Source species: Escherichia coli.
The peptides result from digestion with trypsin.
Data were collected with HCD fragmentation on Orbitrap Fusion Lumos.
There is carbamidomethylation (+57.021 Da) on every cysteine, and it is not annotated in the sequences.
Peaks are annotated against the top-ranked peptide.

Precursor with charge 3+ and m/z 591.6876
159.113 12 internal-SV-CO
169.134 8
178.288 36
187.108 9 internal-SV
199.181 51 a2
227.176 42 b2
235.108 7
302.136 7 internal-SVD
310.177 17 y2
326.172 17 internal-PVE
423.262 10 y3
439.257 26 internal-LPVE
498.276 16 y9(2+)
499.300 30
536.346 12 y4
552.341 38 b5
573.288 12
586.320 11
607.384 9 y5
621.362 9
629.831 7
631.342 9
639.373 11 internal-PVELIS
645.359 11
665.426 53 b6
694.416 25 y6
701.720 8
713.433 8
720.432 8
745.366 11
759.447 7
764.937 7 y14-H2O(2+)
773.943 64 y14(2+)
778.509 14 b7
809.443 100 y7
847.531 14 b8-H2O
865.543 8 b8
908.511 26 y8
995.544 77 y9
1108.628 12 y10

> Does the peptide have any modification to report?
No reportable modification.

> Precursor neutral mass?
1772.041 Da [(m/z − 1.00728) × 3].

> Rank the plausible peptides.
ILPVELISVDSALIYK (confident)

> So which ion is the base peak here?
m/z 809.443 is identified as y7, representing the last 7 residues (DSALIYK), charge 1+.